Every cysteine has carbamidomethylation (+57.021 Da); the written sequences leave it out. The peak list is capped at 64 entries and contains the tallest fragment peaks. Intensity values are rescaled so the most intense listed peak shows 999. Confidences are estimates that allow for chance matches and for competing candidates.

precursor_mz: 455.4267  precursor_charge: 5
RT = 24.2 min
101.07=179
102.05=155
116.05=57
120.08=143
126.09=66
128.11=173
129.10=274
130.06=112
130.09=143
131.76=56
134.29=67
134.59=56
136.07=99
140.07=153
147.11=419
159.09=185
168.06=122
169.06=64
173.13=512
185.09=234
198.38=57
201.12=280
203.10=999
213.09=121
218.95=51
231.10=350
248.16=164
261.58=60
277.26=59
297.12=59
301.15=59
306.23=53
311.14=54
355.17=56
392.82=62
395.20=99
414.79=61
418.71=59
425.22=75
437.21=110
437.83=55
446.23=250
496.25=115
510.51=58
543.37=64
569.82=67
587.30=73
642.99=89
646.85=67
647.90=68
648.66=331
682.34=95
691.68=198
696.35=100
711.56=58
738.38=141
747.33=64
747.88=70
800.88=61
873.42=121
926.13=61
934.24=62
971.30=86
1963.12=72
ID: VTEGQQERLERQHWTM[Oxidation]TK (confidence 90%)
Modifications: oxidation on M16 | Elemental formula: C95H153N31O32S | Theoretical neutral mass: 2272.1019 Da | Precursor mass error: -2.1 ppm | Bond coverage: 6 of 17 | Protein match: Transcription intermediary factor 1-beta (TRIM28, Q13263) | Position in protein: 320-337 | Taxon: Homo sapiens
Peak labels:
a(2) 173.13
y(1) 147.11
y(15)^3 648.66
b(2) 201.12
y(1)-H2O 129.10
y(16)^3 691.68
immonium W 159.09
immonium Q 101.07
y(2) 248.16
immonium E 102.05
y(1)-NH3 130.09
y(4) 496.25
y(3) 395.20

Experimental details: Sample organism: Homo sapiens. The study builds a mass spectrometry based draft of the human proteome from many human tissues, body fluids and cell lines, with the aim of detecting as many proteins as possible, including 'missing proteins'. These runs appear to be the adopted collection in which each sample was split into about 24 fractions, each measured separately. enzyme=trypsin. Fragmentation was done with HCD.